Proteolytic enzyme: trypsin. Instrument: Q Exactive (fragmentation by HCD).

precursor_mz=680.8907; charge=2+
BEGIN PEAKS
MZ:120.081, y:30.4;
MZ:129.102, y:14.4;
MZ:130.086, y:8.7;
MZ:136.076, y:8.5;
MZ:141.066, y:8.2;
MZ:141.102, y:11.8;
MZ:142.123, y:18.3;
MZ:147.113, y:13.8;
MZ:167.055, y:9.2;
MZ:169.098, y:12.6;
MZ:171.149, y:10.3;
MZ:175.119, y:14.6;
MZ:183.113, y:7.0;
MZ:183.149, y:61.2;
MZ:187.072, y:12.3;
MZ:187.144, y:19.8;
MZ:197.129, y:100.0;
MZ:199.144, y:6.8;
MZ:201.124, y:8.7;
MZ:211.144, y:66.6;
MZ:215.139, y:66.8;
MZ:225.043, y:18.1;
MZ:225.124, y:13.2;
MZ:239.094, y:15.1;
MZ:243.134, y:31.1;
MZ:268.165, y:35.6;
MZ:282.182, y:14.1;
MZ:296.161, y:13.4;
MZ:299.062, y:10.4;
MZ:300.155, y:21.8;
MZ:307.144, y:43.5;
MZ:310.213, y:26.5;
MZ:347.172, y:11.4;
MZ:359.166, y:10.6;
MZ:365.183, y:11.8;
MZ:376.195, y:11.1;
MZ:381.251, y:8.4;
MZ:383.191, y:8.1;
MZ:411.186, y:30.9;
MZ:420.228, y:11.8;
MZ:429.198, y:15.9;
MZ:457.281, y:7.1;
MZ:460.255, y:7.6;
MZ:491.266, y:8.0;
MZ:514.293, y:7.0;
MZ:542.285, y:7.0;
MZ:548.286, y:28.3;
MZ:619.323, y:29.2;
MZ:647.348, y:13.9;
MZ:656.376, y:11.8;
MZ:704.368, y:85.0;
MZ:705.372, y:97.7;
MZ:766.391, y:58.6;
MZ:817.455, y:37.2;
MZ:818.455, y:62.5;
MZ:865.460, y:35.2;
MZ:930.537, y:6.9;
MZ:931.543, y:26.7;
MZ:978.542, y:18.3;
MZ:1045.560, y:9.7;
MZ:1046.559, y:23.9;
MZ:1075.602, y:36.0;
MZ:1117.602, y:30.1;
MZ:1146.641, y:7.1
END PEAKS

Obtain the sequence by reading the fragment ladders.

Precursor: m/z 680.8907; charge: 2+; neutral mass: 1359.767 Da.

y ladder, starting at 19.018 for water plus a proton, read from the C-terminus:
y1 147.113: +128.095 = K
y2 307.144: +160.031 = C(+57.02)
y3 420.228: +113.084 = L/I
y4 491.266: +71.038 = A
y5 548.286: +57.020 = G
y6 619.323: +71.037 = A
y7 766.391: +147.068 = F
y8 865.460: +99.069 = V
y9 978.542: +113.082 = L/I
y10 1075.602: +97.060 = P
y11 1146.641: +71.039 = A
Step from the final y ion to the whole peptide (MH+): 214.13 = a gap that could be L/I + T

These steps get as far as <gap 214.13>APLVFAGALC(cam)K, leaving the gaps open. Leu and Ile weigh the same, so both are written L.

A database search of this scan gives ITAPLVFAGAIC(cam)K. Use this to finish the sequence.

- IT: calculated 214.132, observed 214.13
The peptide's calculated mass is 1359.758 Da.

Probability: 0.90
Fragment assignments: 120.081 is imm F, 129.102 is y1-H2O, 130.086 is y1-NH3, 147.113 is y1, 187.144 is a2, 197.129 is b2-H2O, 215.139 is b2, 268.165 is b3-H2O, 282.182 is APL internal, 307.144 is y2, 310.213 is PLV internal, 347.172 is FAGA internal, 381.251 is APLV internal, 420.228 is y3, 457.281 is PLVF internal, 491.266 is y4, 548.286 is y5, 619.323 is y6, 766.391 is y7, 865.460 is y8, 978.542 is y9, 1075.602 is y10, 1146.641 is y11
Looks chimeric with: ELADLLGGTIGGSR/2 at m/z 679.87, with 175.119 is y1, 243.134 is b2, 376.195 is y4, 429.198 is b4, 542.285 is b5, 647.348 is y7, 704.368 is y8, 817.455 is y9, 930.537 is y10, 1045.560 is y11